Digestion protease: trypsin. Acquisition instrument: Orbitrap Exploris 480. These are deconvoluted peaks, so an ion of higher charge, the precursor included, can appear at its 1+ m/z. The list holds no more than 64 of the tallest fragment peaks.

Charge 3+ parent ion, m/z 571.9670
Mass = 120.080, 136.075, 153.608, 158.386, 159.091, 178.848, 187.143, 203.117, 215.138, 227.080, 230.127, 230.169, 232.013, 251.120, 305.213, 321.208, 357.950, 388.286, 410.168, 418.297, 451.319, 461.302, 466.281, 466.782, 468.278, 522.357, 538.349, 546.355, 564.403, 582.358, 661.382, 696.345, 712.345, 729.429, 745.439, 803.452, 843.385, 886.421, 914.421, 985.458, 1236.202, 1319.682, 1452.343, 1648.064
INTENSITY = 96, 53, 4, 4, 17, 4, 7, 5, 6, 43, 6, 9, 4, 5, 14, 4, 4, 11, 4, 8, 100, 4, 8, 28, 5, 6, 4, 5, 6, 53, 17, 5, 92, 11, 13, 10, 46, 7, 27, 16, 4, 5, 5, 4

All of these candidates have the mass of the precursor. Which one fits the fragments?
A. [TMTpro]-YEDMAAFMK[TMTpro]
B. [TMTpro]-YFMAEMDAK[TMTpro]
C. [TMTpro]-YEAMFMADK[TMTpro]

Candidate A, [TMTpro]-YEDMAAFMK[TMTpro]. Matched ions (b and y): 8 for A, 3 for B and 2 for C.

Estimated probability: 99%
Identified fragments:
- imm F, 120.08
- imm Y, 136.08
- tag ion, 305.21
- y1, 451.32
- b1, 468.28
- y2, 582.36
- b3, 712.35
- y3, 729.43
- b4, 843.39
- a5, 886.42
- b5, 914.42
- b6, 985.46